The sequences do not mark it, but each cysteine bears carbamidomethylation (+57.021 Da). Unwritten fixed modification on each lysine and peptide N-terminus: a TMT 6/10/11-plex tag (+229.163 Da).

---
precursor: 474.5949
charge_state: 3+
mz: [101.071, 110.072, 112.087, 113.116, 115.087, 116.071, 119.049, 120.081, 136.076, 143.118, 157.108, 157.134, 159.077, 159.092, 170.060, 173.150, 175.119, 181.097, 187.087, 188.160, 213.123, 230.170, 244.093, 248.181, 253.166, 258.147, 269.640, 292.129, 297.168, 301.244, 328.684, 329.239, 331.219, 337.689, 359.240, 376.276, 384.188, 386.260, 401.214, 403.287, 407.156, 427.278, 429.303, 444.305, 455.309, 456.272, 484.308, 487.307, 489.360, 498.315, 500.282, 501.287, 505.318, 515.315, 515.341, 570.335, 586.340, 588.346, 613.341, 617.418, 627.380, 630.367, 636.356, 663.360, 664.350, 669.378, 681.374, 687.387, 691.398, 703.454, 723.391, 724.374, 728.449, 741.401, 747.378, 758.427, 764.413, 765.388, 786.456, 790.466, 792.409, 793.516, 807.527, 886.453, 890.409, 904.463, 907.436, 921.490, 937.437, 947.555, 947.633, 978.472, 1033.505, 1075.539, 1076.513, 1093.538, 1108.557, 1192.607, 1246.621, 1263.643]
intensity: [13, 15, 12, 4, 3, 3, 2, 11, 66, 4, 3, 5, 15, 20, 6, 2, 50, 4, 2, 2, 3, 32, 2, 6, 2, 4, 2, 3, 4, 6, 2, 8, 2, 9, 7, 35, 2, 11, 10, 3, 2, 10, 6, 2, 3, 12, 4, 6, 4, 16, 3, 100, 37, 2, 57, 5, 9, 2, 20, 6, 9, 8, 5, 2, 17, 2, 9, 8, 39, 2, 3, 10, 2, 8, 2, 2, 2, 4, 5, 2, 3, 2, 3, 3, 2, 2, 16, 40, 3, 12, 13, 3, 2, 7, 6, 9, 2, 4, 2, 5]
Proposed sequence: VGDYQDAIRR
Confidence in the match: very high, 99%
Mods: only the fixed ones | Chemical formula: C58[13C]4H101N18[15N]O19 | Calculated mass: 1420.7626 Da | Precursor error: +0.2 ppm | Neutral mass: 1420.763 Da | Residues whose order the peaks leave open: none
Annotation:
  175.119 y1
  331.219 y2
  444.305 y3
  515.341 y4
  630.367 y5
  758.427 y6
  921.490 y7
  1093.538 y9
  329.239 b1
  386.260 b2
  501.287 b3
  664.350 b4
  792.409 b5
  907.436 b6
  978.472 b7
  157.108 y1-18
  427.278 y3-17
  498.315 y4-17
  613.341 y5-17
  741.401 y6-17
  904.463 y7-17
  1076.513 y9-17
  890.409 b6-17
  301.244 a1
  636.356 a4
  764.413 a5
  244.093 int(QD)
  292.129 int(YQ)
  407.156 int(DYQ)
  101.071 imm. Q
  112.087 imm. R-17
  136.076 imm. Y
  230.170 intact tag

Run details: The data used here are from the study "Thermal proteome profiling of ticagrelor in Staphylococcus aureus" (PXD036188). Sample species: Staphylococcus aureus. The sample: tmt mix: ticagrelor doses and temperatures (2D thermal proteome profiling). Proteolytic enzyme: trypsin. The mass spectrometer was Q Exactive.